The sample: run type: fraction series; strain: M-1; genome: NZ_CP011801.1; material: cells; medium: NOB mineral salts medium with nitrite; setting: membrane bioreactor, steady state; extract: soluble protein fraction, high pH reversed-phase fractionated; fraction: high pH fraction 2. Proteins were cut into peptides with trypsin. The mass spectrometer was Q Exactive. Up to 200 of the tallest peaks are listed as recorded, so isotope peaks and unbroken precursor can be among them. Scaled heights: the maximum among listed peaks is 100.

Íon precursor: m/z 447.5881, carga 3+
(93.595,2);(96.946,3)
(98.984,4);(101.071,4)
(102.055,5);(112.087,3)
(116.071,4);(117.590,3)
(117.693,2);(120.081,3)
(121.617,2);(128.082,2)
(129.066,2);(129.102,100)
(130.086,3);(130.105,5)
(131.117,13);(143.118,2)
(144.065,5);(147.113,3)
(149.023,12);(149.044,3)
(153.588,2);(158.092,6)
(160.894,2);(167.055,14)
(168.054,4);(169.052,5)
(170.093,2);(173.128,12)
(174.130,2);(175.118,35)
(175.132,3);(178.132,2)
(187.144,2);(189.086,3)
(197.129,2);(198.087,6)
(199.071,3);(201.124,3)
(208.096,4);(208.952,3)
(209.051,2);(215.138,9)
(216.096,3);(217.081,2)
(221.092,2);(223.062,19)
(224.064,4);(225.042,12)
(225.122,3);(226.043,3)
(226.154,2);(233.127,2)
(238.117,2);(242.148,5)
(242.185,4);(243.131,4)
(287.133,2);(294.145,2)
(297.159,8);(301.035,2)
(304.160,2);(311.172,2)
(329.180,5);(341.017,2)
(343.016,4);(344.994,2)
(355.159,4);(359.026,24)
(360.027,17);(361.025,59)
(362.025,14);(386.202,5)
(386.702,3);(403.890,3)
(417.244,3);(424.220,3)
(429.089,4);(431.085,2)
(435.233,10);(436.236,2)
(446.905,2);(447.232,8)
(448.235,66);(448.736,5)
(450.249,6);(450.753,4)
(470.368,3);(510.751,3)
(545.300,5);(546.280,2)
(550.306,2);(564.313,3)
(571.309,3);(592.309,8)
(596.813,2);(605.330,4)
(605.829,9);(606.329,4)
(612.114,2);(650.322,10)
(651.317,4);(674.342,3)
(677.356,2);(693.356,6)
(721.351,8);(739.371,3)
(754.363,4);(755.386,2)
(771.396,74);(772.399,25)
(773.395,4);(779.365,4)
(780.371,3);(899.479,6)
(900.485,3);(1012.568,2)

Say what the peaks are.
[(175.118, "y1+ +R"), (304.160, "y2+ +E"), (417.244, "y3+ +I"), (545.300, "y4+ +Q"), (674.342, "y5+ +E"), (771.396, "y6+ +P"), (386.202, "y6++"), (450.249, "y7++ +K"), (1012.568, "y8+ +L"), (550.306, "y9++ +S"), (242.148, "b2+ +IQ"), (329.180, "b3+ +S"), (158.092, "y1-NH3+"), (287.133, "y2-NH3+"), (754.363, "y6-NH3+"), (605.330, "y10-H2O++"), (225.122, "b2-NH3+"), (311.172, "b3-H2O+"), (355.159, "int(PEQ)"), (101.071, "imm. Q"), (102.055, "imm. E"), (112.087, "imm. R-NH3"), (386.702, "y6++ 13C"), (450.753, "y7++ 13C"), (772.399, "y6+ 13C")]

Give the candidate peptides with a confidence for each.
IQSLKPEQIER
How sure: 0.99

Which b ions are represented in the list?
b2 and b3.